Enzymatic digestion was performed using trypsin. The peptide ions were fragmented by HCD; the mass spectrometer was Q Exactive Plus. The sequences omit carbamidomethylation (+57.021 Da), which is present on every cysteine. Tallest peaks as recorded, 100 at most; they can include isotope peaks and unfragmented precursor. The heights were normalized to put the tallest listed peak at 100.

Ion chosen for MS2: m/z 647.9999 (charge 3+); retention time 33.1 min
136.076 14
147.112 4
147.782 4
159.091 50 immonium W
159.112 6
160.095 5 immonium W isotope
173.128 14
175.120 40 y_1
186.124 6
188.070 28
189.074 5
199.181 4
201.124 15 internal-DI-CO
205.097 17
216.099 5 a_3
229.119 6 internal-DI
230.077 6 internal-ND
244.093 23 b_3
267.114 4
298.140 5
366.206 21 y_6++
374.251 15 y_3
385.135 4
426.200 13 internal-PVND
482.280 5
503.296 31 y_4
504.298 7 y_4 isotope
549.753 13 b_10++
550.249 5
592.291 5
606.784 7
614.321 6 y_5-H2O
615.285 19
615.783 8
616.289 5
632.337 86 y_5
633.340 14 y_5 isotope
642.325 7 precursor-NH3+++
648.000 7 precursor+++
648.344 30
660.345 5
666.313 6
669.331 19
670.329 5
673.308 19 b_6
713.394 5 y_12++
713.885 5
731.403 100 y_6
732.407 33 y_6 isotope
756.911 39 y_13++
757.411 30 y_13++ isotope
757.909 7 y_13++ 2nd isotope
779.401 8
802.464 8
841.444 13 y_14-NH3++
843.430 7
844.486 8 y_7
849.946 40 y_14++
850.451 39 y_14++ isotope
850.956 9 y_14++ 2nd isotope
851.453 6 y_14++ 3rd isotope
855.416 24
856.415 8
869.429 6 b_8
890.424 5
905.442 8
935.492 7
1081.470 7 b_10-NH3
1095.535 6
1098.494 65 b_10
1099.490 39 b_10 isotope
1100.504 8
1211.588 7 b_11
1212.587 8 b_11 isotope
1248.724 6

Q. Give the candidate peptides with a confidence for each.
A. GGEWSRPVNDIVEEAKR (99%)

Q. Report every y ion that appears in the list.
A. y1, y3, y4, y5, y6, y7, y12, y13 and y14.

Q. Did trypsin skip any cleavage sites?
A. Number missed: 1, directly after K16.

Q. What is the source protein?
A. tRNA-2-methylthio-N(6)-dimethylallyladenosine synthase (miaB, A0A0H3C5U7), residues 179 to 195.

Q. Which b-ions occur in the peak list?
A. b3, b6, b8, b10 and b11.